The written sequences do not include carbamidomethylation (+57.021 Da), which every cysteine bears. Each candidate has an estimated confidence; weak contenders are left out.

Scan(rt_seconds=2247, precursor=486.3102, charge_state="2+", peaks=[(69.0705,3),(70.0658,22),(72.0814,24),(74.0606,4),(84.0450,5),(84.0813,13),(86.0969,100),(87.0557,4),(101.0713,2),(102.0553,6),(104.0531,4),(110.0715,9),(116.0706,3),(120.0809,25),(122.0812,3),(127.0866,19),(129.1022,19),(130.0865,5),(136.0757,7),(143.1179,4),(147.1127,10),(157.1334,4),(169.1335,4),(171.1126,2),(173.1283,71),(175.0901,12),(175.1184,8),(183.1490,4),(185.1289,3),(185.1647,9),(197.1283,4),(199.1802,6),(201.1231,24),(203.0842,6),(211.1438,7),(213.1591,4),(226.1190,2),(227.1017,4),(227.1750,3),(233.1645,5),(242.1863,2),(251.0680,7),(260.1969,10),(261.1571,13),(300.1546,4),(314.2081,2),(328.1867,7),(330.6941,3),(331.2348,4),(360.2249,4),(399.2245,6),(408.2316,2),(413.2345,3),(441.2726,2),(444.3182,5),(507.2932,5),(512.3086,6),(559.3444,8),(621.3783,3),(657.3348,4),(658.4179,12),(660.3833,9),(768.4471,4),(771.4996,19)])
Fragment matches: y1 = 147.1127; y2 = 260.1969; y3 = 331.2348; y4 = 444.3182; y5 = 559.3444; y6 = 658.4179; y7 = 771.4996; b2 = 201.1231; b3 = 314.2081; y1-H2O = 129.1022; y1-NH3 = 130.0865; y2-H2O = 242.1863; a2 = 173.1283; internal LA-CO = 157.1334; internal LA = 185.1289; internal IV-CO = 185.1647; internal LI-CO = 199.1802; internal IV = 213.1591; internal LI = 227.1750; internal DLA = 300.1546; internal IVD = 328.1867; internal VDLA = 399.2245; internal LIVD = 441.2726; imm. V = 72.0814; imm. K-NH3 = 84.0813; imm. L/I = 86.0969
Best match: SLIVDLALK (confidence 0.50) or SIIVDLALK (confidence 0.50)
Measured neutral mass: 970.606 Da

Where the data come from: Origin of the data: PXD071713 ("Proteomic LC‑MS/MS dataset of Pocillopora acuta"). Sample: Pocillopora acuta. Sample details: material: whole larvae (pool of 10); time: planula larva. Digestion of the proteins employed trypsin. Spectra from Q Exactive HF, fragmentation method HCD.